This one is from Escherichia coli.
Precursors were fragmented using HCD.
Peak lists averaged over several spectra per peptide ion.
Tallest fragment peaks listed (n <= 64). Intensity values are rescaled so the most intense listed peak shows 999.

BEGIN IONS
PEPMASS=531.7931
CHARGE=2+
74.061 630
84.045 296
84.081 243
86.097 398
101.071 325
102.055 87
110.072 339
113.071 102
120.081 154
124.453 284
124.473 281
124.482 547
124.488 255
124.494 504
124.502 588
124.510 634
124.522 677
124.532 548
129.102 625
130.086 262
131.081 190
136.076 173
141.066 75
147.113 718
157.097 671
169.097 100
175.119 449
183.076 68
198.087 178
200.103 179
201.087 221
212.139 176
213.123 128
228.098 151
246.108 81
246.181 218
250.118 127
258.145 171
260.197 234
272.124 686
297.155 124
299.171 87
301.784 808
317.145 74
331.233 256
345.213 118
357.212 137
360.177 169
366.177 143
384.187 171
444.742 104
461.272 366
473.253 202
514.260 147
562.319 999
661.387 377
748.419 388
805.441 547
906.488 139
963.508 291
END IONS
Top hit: VGTGSVTSQVK - secure
Mods: none; Bonds covered: 9 of 10; Organism: Escherichia coli; Residues whose order the peaks leave open: S8-Q9
Peak labels:
  74.061 immonium T
  84.045 immonium Q-NH3
  84.081 immonium K-NH3
  101.071 immonium Q
  129.102 a2
  130.086 y1-NH3
  147.113 y1
  157.097 b2
  228.098 internal TGS-H2O
  246.108 internal TGS
  246.181 y2
  258.145 b3
  297.155 b4-H2O
  317.145 internal TSQ
  357.212 y3-NH3
  384.187 b5-H2O
  444.742 y9-H2O++
  461.272 y4
  473.253 y10-H2O++
  562.319 y5
  661.387 y6
  748.419 y7
  805.441 y8
  906.488 y9
  963.508 y10